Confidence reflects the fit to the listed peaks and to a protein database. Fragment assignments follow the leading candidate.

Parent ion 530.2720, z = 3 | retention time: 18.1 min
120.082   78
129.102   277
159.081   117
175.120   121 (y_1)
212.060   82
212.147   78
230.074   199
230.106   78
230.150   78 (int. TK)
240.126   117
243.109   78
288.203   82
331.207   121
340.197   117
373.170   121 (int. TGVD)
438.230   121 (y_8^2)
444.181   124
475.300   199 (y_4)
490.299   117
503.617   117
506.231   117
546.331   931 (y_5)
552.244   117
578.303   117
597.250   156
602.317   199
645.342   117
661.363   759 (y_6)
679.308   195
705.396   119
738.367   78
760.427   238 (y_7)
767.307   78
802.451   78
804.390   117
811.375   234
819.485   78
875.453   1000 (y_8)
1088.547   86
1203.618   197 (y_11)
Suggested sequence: AGTGVDNVDVDAATKR
Estimated confidence: fairly confident
Modifications: none
Theoretical neutral mass: 1587.7853 Da
Precursor error: +5.6 ppm
Cleavages seen: 7 of 15
Observed mass: 1587.794 Da
Order taken from the database: A1-V5, D6-V8, A13-K15

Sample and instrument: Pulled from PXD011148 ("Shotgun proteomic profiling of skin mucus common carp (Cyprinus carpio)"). Taxonomy: Cyprinus carpio. The sample: material: skin mucus; treatment: non-exposed control; group: non-exposed control. For digestion, trypsin was used. MS used: TripleTOF 5600.